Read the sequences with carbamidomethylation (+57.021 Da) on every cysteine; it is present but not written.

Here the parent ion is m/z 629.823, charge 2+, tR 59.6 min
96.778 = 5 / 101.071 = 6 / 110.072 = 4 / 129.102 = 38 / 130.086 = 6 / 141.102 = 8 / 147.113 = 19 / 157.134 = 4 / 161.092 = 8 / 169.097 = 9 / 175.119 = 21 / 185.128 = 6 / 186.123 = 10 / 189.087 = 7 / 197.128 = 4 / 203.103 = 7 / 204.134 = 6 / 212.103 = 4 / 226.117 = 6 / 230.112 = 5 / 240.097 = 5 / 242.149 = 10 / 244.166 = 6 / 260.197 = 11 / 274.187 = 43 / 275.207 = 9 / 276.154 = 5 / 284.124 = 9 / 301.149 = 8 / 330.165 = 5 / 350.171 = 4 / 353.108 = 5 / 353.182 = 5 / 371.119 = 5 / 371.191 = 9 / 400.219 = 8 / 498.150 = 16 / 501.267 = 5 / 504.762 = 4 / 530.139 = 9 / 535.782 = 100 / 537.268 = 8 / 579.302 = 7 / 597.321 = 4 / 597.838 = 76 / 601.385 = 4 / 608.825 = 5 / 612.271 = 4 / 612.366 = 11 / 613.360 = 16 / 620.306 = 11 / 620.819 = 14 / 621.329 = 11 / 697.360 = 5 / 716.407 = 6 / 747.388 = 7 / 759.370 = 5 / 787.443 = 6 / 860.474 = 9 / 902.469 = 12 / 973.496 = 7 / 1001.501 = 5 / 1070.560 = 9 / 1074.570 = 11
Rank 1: TSPADADANLKR (prob. 99%)
Modifications: none
Cleavages seen: 8 of 11
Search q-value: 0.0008
Precursor neutral mass: 1257.631 Da
Residues the ladder does not order: A8-K11
Matched peaks:
m/z 161.092: a2
m/z 175.119: y1
m/z 189.087: b2
m/z 284.124: int(PAD)
m/z 535.782: y10(2+)
m/z 579.302: y11(2+)
m/z 601.385: y5
m/z 620.819: p-H2O(2+)
m/z 716.407: y6
m/z 787.443: y7
m/z 902.469: y8
m/z 973.496: y9
m/z 1070.560: y10

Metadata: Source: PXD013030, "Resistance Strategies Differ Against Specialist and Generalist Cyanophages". Digest: trypsin. Fragment spectra were generated by HCD and measured on Q Exactive.